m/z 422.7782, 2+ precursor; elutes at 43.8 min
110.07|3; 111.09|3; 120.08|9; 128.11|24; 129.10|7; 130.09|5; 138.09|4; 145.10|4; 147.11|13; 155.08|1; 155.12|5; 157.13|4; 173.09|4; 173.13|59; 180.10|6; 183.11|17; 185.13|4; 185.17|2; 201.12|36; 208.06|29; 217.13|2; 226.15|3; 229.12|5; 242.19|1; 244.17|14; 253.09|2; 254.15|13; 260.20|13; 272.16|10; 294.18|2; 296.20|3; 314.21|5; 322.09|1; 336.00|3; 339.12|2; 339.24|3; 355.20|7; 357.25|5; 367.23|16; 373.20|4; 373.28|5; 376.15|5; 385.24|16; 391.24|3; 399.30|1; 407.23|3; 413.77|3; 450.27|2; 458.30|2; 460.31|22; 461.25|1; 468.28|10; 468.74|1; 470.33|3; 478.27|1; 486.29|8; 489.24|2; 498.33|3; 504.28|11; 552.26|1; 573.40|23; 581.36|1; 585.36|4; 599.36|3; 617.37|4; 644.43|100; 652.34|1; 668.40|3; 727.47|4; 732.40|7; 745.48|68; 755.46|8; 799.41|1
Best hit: VTAISLIK
Confidence: very high
PTMs: none | Molecular formula: C39H73N9O11 | Calculated mass: 843.5430 Da | Bonds covered: 7 of 7 | Taxon: Homo sapiens | Neutral mass: 843.542 Da
Peak assignments: 147.11 [y1]; 260.20 [y2]; 373.28 [y3]; 460.31 [y4]; 573.40 [y5]; 644.43 [y6]; 745.48 [y7]; 201.12 [b2]; 272.16 [b3]; 385.24 [b4]; 585.36 [b6]; 129.10 [y1-18]; 130.09 [y1-17]; 242.19 [y2-18]; 314.21 [y6-17^2+]; 727.47 [y7-18]; 183.11 [b2-18]; 254.15 [b3-18]; 367.23 [b4-18]; 173.13 [a2]; 244.17 [a3]; 357.25 [a4]; 413.77 [prec-18^2+]; 145.10 [int. TA-28]; 155.08 [int. TA-18]; 157.13 [int. AI-28]; 173.09 [int. TA]; 185.13 [int. AI]

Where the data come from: Biological source: Homo sapiens. MS2 fragmentation method: HCD.